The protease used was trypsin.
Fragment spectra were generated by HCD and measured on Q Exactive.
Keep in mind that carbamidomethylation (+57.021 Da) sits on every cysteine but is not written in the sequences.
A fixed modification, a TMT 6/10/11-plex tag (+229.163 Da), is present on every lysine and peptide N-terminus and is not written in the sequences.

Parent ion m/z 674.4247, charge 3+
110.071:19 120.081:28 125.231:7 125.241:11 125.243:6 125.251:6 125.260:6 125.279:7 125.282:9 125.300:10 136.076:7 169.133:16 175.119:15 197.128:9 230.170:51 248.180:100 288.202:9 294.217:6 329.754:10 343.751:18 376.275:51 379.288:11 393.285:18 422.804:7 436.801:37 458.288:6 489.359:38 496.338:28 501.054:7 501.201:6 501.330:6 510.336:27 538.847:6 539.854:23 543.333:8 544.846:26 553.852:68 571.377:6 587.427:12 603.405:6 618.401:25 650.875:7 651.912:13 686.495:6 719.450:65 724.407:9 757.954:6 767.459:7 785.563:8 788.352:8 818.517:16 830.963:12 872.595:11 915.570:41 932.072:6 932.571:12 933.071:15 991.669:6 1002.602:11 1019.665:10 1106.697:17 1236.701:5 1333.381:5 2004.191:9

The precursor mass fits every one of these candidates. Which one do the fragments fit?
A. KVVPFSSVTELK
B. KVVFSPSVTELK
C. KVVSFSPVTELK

C, sequence KVVSFSPVTELK. The b and y ions that match come to 13 for A, 16 for B and 22 for C.

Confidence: confident
Peaks accounted for: 553.852: b6(2+); 719.450: y4; 230.170: cleaved tag; 376.275: y1; 915.570: y6; 489.359: y2; 436.801: b4(2+); 120.081: immonium F; 510.336: b5(2+); 544.846: b6-H2O(2+); 618.401: y3; 393.285: b3(2+); 343.751: b2(2+); 1106.697: b6; 169.133: int PV-CO; 818.517: y5; 651.912: b8(2+); 587.427: b1; 872.595: b4; 1002.602: y7; 1019.665: b5; 197.128: int PV; 785.563: b3; 991.669: a5; 757.954: b10-H2O(2+); 501.330: b5-H2O(2+); 686.495: b2; 294.217: b1(2+); 458.288: y6(2+); 1236.701: y9